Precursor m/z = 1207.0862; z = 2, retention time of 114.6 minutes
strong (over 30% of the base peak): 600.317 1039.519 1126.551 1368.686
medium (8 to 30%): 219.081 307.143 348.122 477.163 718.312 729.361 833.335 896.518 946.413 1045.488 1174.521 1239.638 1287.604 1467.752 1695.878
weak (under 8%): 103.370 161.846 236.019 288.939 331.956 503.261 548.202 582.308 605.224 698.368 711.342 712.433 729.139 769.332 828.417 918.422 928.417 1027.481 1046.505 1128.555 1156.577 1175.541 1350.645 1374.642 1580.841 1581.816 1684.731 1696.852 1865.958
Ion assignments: b(2) = 219.081 | y(2) = 307.143 | b(3) = 348.122 | b(4) = 477.163 | y(4) = 503.261 | b(5) = 548.202 | y(5) = 600.317 | b(6) = 605.224 | y(6)-H2O = 711.342 | b(7) = 718.312 | y(6) = 729.361 | b(8)-CH4SO = 769.332 | y(7) = 828.417 | b(8) = 833.335 | a(9) = 918.422 | b(9)-H2O = 928.417 | b(9) = 946.413 | b(10)-H2O = 1027.481 | y(9) = 1039.519 | b(10) = 1045.488 | y(10) = 1126.551 | b(11) = 1174.521 | y(11) = 1239.638 | b(12) = 1287.604 | y(12) = 1368.686 | b(13) = 1374.642 | y(13) = 1467.752 | y(14) = 1580.841 | y(15) = 1695.878 | y(17) = 1865.958
Top hit: M[Oxidation]AEEAGLDLVEISPNVEPPVC[Carbamidomethyl]K, 99%
Modified residues: oxidation on M1 and carbamidomethylation on C21
Chemical formula: C103H169N25O37S2
Mass error: +1.1 ppm
Backbone bonds with an ion: 17 of 21
Neutral mass: 2412.158 Da

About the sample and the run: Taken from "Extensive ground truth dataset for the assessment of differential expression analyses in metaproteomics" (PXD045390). The sample was digested using trypsin. These are HCD spectra acquired on Orbitrap Exploris 480.